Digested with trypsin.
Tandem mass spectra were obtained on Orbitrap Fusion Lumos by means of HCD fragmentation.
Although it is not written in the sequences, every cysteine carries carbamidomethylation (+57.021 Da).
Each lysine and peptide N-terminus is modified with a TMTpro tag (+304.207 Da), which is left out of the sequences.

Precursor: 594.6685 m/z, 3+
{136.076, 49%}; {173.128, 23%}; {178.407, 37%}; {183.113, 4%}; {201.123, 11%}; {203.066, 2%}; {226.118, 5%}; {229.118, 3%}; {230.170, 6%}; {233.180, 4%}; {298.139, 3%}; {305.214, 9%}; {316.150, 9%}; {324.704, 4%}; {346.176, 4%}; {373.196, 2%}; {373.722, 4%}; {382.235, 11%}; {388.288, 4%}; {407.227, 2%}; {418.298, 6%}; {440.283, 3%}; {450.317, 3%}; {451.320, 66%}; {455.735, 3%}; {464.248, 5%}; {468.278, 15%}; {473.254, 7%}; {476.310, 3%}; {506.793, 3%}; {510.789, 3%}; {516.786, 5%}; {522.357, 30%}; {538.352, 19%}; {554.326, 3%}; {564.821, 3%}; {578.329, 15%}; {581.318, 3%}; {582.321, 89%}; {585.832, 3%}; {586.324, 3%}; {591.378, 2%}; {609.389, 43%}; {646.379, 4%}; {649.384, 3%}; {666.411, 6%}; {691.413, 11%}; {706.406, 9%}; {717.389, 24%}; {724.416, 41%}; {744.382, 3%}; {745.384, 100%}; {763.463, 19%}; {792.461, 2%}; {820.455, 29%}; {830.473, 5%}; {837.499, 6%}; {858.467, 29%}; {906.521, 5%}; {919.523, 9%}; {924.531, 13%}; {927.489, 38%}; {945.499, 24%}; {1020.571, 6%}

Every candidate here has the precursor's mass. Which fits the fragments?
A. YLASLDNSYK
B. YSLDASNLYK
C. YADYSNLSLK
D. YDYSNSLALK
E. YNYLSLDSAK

Answer: E

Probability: 99%
Peak labels: y1 = 451.320 | y2 = 522.357 | y3 = 609.389 | y4 = 724.416 | y5 = 837.499 | y6 = 924.531 | b1 = 468.278 | b2 = 582.321 | b3 = 745.384 | b4 = 858.467 | b5 = 945.499 | y3-H2O = 591.378 | y4-H2O = 706.406 | y6-H2O = 906.521 | b5-H2O = 927.489 | a1 = 440.283 | a2 = 554.326 | a3 = 717.389 | a4 = 830.473 | int(LS-CO) = 173.128 | int(LS-H2O) = 183.113 | int(LS) = 201.123 | int(DS) = 203.066 | int(LD) = 229.118 | int(SLD-H2O) = 298.139 | int(SLD) = 316.150 | imm(Y) = 136.076 | whole tag = 305.214